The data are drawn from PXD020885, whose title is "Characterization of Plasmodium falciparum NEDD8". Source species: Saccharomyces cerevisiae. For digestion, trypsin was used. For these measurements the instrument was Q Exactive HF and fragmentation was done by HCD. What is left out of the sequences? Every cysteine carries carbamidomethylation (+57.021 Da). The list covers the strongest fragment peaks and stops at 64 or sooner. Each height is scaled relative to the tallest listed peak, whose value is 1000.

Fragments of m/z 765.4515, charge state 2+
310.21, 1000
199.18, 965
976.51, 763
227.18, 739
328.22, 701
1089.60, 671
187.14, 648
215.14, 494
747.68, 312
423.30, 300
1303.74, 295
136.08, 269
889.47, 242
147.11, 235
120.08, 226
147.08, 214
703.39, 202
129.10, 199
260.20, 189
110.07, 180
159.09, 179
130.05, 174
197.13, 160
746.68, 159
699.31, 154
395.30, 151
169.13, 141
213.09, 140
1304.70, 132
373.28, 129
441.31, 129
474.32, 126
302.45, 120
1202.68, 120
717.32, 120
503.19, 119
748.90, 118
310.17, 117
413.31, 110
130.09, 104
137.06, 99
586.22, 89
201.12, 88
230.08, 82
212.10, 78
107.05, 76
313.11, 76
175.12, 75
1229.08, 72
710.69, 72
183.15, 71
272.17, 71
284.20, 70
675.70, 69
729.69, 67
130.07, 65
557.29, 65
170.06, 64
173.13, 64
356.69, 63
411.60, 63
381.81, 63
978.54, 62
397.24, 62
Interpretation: ILTIISWNDTLLK (confidence 0.99)
PTMs: none
Chemical formula: C72H120N16O20
Calculated monoisotopic mass: 1528.8865 Da
Error: +1.3 ppm
Bond coverage: 10 of 12
Protein match: F-box protein DAS1 (DAS1, P47005)
Protein positions: 304-316
Protein's organism: Saccharomyces cerevisiae
Observed mass: 1528.888 Da
Stretches of unproven order: N8-D9
Fragment assignments: 129.10 -> y1-H2O, 130.09 -> y1-NH3, 147.11 -> y1, 159.09 -> immonium W, 173.13 -> IS-CO internal, 187.14 -> LT-CO internal, 197.13 -> LT-H2O internal, 199.18 -> a2, 201.12 -> IS internal, 215.14 -> LT internal, 227.18 -> b2, 230.08 -> ND internal, 260.20 -> y2, 310.21 -> b3-H2O, 328.22 -> b3, 373.28 -> y3, 413.31 -> a4, 423.30 -> b4-H2O, 441.31 -> b4, 474.32 -> y4, 503.19 -> SWND internal, 703.39 -> y6, 889.47 -> y7, 976.51 -> y8, 1089.60 -> y9, 1202.68 -> y10, 1303.74 -> y11